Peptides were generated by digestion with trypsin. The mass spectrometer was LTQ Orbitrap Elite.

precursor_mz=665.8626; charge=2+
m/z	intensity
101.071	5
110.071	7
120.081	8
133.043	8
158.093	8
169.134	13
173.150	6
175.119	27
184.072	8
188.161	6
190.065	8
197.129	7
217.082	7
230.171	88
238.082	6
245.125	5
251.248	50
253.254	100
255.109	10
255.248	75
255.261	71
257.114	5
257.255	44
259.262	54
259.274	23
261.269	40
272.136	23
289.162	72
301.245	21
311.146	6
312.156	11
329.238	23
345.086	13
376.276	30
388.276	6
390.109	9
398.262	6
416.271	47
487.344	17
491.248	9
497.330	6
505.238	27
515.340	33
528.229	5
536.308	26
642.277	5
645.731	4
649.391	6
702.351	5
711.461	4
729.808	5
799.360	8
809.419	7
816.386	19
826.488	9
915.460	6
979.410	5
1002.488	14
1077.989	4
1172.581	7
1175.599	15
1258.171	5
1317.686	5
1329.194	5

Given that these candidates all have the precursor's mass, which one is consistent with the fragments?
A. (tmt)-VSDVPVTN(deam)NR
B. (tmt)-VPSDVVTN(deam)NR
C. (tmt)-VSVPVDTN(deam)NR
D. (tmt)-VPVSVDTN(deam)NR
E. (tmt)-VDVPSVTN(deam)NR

C, which is (tmt)-VSVPVDTN(deam)NR. Matches among the b and y ions: 8 for A, 6 for B, 11 for C, 7 for D and 6 for E.

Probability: 98%
Ion assignments: 175.12 = y1 | 289.16 = y2 | 505.24 = y4 | 816.39 = y7 | 915.46 = y8 | 1002.49 = y9 | 329.24 = b1 | 416.27 = b2 | 515.34 = b3 | 711.46 = b5 | 826.49 = b6 | 158.09 = y1-17 | 272.14 = y2-17 | 799.36 = y7-17 | 398.26 = b2-18 | 497.33 = b3-18 | 301.25 = a1 | 388.28 = a2 | 487.34 = a3 | 312.16 = int(PVD) | 528.23 = int(PVDTN(deam)) | 642.28 = int(PVDTN(deam)N) | 230.17 = whole tag